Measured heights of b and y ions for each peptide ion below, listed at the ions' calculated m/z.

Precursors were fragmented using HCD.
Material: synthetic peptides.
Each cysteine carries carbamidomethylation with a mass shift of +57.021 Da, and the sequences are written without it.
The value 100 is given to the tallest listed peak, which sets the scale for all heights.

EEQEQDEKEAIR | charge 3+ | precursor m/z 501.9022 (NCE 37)
175.119;44 y1
259.092;4 b2
288.203;19 y2
308.692;15 y5(2+)
359.240;66 y3
373.214;15 y6(2+)
430.727;16 y7(2+)
488.283;100 y4
494.757;8 y8(2+)
559.278;10 y9(2+)
616.378;47 y5
623.307;1 y10(2+)
745.420;30 y6
860.447;34 y7
988.506;9 y8
1117.548;4 y9

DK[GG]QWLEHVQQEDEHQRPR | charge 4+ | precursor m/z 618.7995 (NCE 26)
347.199;10 y5(2+)
358.172;32 b2
393.201;5 b5(2+)
411.720;37 y6(2+)
469.234;10 y7(2+)
474.568;9 y11(3+)
486.231;21 b3
520.254;28 y12(3+)
526.251;16 b7(2+)
575.786;11 b8(2+)
597.784;22 y9(2+)
600.963;39 y14(3+)
661.813;50 y10(2+)
662.989;100 y15(3+)
672.310;13 b4
705.675;97 y16(3+)
711.348;34 y11(2+)
768.365;8 b11(2+)
779.877;21 y12(2+)
785.394;11 b5
786.388;15 y17(3+)
825.879;11 b12(2+)
844.398;23 y13(2+)
900.940;26 y14(2+)

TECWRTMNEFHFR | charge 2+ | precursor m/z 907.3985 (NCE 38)
175.119;100 y1
231.098;27 b2
322.187;28 y2
391.128;25 b3
459.246;18 y3
606.315;25 y4
792.353;26 y11(2+)
849.400;34 y6
980.441;24 y7
1079.440;19 b8
1081.488;61 y8
1208.482;65 b9
1355.551;57 b10

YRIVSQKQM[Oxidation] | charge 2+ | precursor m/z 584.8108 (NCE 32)
166.053;29 y1
294.112;17 y2
320.172;8 b2
422.207;12 y3
433.256;3 b3
438.259;6 b7(2+)
502.288;50 b8(2+)
532.324;24 b4
550.265;3 y4
619.356;14 b5
637.297;8 y5
736.366;4 y6
747.415;45 b6
849.450;4 y7
875.510;100 b7
1003.568;17 b8

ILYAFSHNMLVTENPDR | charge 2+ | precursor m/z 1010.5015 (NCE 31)
175.119;40 y1
227.175;40 b2
387.199;29 y3
390.239;46 b3
461.276;25 b4
501.242;44 y4
608.344;5 b5
630.284;14 y5
663.317;44 y11(2+)
706.833;19 y12(2+)
731.332;71 y6
780.367;31 y13(2+)
815.886;32 y14(2+)
830.400;41 y7
832.435;14 b7
897.417;100 y15(2+)
943.484;38 y8
946.478;23 b8
953.959;21 y16(2+)
1074.525;33 y9
1077.519;18 b9
1188.568;59 y10
1190.603;23 b10
1289.671;16 b11
1325.627;48 y11
1412.659;59 y12
1519.761;4 b13
1559.727;30 y13
1630.764;5 y14
1633.804;3 b14

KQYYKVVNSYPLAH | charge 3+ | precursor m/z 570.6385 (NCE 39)
156.077;100 y1
219.129;3 y4(2+)
227.114;45 y2
257.161;5 b2
340.198;8 y3
405.729;2 b6(2+)
420.224;6 b3
437.251;55 y4
564.314;1 y10(2+)
583.287;9 b4
600.314;9 y5
637.332;2 b10(2+)
687.346;4 y6
711.382;7 b5
801.389;5 y7
810.451;3 b6
900.457;4 y8
909.519;1 b7
999.526;2 y9
1273.658;1 b10

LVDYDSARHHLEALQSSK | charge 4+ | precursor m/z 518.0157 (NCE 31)
147.113;8 y1
213.160;9 b2
234.145;2 y2
321.177;3 y3
435.906;1 y11(3+)
438.245;1 y8(2+)
449.235;2 y4
488.595;5 y13(3+)
506.775;9 y9(2+)
526.938;2 y14(3+)
562.320;1 y5
581.292;20 y15(3+)
597.786;2 b10(2+)
619.634;100 y16(3+)
633.357;7 y6
652.657;42 y17(3+)
654.328;2 b11(2+)
688.873;3 y12(2+)
732.389;9 y13(2+)
754.368;2 b13(2+)
762.399;11 y7
789.903;18 y14(2+)
871.434;7 y15(2+)
875.483;8 y8
928.948;5 y16(2+)